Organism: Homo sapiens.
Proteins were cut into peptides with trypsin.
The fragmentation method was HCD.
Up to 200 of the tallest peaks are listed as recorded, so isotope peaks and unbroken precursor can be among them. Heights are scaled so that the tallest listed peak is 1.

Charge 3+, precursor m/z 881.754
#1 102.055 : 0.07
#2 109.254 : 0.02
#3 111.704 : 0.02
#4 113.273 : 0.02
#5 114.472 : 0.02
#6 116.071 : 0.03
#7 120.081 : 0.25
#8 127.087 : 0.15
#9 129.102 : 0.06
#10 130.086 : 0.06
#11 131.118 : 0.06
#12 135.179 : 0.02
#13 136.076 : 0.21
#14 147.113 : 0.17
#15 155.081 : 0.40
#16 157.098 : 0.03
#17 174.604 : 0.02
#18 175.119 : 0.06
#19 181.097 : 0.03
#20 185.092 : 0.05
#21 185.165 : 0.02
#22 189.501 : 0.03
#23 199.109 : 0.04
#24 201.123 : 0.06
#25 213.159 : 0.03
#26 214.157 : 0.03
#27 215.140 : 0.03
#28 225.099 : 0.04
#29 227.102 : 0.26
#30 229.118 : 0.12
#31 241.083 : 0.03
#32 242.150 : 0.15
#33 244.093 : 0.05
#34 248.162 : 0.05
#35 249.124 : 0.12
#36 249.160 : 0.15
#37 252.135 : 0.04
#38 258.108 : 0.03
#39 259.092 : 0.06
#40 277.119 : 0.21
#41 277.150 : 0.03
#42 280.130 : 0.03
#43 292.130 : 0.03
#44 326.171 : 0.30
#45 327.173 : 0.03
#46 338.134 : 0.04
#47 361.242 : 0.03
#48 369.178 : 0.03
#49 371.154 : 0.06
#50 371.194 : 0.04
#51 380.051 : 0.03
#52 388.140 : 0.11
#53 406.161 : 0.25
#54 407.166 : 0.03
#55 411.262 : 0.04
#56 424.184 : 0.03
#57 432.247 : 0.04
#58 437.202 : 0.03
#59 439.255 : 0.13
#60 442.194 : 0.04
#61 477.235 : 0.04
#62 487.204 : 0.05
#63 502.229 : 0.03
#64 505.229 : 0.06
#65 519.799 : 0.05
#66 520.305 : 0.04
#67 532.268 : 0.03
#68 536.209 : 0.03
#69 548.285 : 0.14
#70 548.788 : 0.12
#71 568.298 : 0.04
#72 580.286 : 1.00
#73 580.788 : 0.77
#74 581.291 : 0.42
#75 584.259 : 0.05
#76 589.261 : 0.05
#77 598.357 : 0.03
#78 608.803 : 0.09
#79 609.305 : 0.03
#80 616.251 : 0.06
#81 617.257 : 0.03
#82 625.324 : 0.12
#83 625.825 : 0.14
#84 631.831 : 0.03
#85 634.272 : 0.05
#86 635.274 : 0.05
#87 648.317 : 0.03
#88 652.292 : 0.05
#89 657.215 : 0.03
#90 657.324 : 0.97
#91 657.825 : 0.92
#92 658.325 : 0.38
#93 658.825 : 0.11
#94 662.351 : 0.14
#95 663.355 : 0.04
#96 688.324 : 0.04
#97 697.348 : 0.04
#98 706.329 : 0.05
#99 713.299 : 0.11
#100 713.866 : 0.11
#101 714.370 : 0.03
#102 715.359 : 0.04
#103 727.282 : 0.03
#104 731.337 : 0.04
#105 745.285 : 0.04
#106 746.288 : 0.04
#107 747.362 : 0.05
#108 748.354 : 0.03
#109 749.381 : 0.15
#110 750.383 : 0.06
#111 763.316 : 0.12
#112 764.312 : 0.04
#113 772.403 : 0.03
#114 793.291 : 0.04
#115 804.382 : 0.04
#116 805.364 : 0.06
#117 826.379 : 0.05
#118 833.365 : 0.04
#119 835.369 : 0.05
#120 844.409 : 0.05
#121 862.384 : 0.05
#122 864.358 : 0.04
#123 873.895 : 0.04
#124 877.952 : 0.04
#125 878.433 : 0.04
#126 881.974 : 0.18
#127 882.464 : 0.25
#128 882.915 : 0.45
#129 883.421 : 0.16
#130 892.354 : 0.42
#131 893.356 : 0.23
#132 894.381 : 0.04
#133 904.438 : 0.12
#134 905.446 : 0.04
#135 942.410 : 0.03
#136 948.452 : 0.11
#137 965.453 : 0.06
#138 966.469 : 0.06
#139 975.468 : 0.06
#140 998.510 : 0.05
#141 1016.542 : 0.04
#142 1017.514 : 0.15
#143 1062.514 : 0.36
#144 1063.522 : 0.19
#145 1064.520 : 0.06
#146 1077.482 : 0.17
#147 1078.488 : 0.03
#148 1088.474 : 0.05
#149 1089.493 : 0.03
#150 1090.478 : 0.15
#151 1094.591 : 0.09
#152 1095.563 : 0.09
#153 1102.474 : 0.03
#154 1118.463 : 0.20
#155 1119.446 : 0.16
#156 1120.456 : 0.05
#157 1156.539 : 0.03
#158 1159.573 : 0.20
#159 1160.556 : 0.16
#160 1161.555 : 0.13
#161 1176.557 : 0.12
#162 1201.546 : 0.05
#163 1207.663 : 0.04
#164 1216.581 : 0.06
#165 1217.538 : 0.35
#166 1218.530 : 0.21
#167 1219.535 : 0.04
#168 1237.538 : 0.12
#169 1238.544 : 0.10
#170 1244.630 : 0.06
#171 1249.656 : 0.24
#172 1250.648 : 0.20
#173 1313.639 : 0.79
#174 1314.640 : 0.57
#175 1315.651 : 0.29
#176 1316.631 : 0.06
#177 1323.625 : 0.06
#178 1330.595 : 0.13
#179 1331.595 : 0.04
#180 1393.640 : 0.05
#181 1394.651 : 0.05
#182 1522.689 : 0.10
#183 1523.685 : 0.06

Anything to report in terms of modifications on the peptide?
Affirmative: oxidation on M21.

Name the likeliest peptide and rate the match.
FEEVEEEPEVIPGPPSESPGM[Oxidation]LTK (prob. 99%)

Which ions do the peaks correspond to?
147.11 -> y1, 248.16 -> y2, 361.24 -> y3, 662.35 -> y6, 749.38 -> y7, 878.43 -> y8, 965.45 -> y9, 1062.51 -> y10, 1159.57 -> y11, 580.29 -> y11²⁺, 1216.58 -> y12, 608.80 -> y12²⁺, 1313.64 -> y13, 657.32 -> y13²⁺, 713.87 -> y14²⁺, 277.12 -> b2, 406.16 -> b3, 505.23 -> b4, 634.27 -> b5, 763.32 -> b6, 892.35 -> b7, 1118.46 -> b9, 1217.54 -> b10, 1330.60 -> b11, 129.10 -> y1-H2O, 130.09 -> y1-NH3, 116.07 -> y2-NH3²⁺, 548.29 -> y5-NH3, 598.36 -> y6-CH4SO, 948.45 -> y9-NH3, 998.51 -> y10-CH4SO, 1095.56 -> y11-CH4SO, 625.32 -> y13-CH4SO²⁺, 648.32 -> y13-H2O²⁺, 616.25 -> b5-H2O, 249.12 -> a2, 477.24 -> a4, 864.36 -> a7, 127.09 -> internal-PG-CO, 155.08 -> internal-PG, 157.10 -> internal-PS-CO, 185.09 -> internal-PS, 185.17 -> internal-VI-CO, 199.11 -> internal-EP-CO, 201.12 -> internal-EV-CO, 213.16 -> internal-VI, 215.14 -> internal-LT, 227.10 -> internal-EP, 229.12 -> internal-EV, 241.08 -> internal-EE-H2O, 252.14 -> internal-PGP, 259.09 -> internal-EE, 326.17 -> internal-PEV, 371.15 -> internal-ESPG, 439.26 -> internal-PEVI, 487.20 -> internal-EEVE, 102.06 -> Imm-E, 120.08 -> Imm-F, 327.17 -> internal-PEV iso1, 407.17 -> b3 iso1, 580.79 -> y11²⁺ iso1, 581.29 -> y11²⁺ iso2, 609.31 -> y12²⁺ iso1, 617.26 -> b5-H2O iso1, 625.83 -> y13-CH4SO²⁺ iso1, 657.83 -> y13²⁺ iso1, 658.33 -> y13²⁺ iso2, 658.83 -> y13²⁺ iso3, 663.36 -> y6 iso1, 714.37 -> y14²⁺ iso1, 750.38 -> y7 iso1, 893.36 -> b7 iso1, 1063.52 -> y10 iso1, 1064.52 -> y10 iso2, 1314.64 -> y13 iso1, 1315.65 -> y13 iso2, 1331.60 -> b11 iso1

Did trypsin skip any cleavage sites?
No.